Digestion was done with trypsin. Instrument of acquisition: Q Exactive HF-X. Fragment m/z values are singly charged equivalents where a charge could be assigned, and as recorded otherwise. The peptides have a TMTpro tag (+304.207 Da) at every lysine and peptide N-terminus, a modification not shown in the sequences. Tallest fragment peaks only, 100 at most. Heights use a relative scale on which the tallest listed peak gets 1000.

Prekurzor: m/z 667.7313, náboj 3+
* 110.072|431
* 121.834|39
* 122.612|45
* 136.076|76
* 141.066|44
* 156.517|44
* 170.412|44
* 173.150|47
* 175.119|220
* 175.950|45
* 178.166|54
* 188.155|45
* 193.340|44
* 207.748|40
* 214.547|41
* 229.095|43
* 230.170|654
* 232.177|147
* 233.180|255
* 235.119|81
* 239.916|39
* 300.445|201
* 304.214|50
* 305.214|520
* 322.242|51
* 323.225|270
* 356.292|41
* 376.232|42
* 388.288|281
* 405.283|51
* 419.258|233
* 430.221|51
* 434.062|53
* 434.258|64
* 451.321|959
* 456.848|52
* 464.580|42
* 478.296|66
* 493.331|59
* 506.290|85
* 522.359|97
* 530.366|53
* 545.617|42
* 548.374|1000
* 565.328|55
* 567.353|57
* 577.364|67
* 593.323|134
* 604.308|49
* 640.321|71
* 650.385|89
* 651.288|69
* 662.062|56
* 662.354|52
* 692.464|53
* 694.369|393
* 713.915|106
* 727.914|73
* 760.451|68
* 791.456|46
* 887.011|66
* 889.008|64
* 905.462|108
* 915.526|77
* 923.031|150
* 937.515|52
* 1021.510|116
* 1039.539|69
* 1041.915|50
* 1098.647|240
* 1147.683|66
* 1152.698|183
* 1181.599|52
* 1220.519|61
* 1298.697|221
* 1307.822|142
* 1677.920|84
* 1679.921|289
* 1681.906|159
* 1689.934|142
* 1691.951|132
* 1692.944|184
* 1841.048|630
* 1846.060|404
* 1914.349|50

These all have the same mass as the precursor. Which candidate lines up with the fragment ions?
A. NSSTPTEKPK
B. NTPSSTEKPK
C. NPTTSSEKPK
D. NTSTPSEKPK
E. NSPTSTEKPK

NSSTPTEKPK, candidate A.

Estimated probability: 99%
Explained peaks: y1 (451.321), y2 (548.374), y6 (1307.822), b1 (419.258), b2 (506.290), b3 (593.323), b4 (694.369), b7 (1021.510), y2-H2O (530.366), a2 (478.296), a3 (565.328), prec-NH3³⁺ (662.062), PTEK internal (760.451), cleaved tag (305.214)